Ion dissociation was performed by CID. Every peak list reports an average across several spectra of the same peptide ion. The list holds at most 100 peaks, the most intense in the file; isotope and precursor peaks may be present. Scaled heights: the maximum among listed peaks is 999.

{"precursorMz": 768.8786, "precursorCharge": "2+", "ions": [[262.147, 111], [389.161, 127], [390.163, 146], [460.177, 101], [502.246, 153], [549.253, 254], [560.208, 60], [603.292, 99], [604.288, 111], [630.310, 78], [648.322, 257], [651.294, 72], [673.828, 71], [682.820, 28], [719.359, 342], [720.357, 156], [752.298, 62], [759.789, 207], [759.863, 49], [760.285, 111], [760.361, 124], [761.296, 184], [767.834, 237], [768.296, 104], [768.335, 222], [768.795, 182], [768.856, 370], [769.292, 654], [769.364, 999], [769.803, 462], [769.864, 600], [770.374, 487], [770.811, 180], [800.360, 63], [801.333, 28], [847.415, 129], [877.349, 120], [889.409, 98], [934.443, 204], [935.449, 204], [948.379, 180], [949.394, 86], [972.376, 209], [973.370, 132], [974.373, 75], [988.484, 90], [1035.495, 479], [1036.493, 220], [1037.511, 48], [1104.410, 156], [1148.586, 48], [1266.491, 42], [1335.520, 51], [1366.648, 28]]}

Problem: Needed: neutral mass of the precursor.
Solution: The expression (m/z − 1.00728) × 2 evaluates to 1535.743 Da.

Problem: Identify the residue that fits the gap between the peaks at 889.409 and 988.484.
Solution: Between the peaks lies a gap of 99.075, matching valine (V), for which the residue mass is 99.068.

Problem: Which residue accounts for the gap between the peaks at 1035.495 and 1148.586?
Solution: The separation is 113.091, consistent with leucine or isoleucine (L/I) at residue mass 113.084.

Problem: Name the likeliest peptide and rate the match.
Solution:
- ATSEITSQAVTAN[+0.9840]SR (confidence 99%)

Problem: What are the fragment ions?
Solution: y2 (262.147); y5 (549.253); y6 (648.322); y7 (719.359); y8 (847.415); y9 (934.443); y10 (1035.495); y11 (1148.586); y13^2 (682.820); b4 (389.161); b5 (502.246); b6 (603.292); b9 (889.409); b10 (988.484); y6-H2O (630.310); y13-H2O^2 (673.828); b8-H2O (800.360); precursor-H2O^2 (759.863); precursor-NH3^2 (760.361); y7 isotope (720.357); y9 isotope (935.449); y10 isotope (1036.493); y10 2nd isotope (1037.511)

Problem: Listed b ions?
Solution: b4, b5, b6, b9 and b10.

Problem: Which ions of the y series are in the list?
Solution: y2, y5, y6, y7, y8, y9, y10, y11 and y13.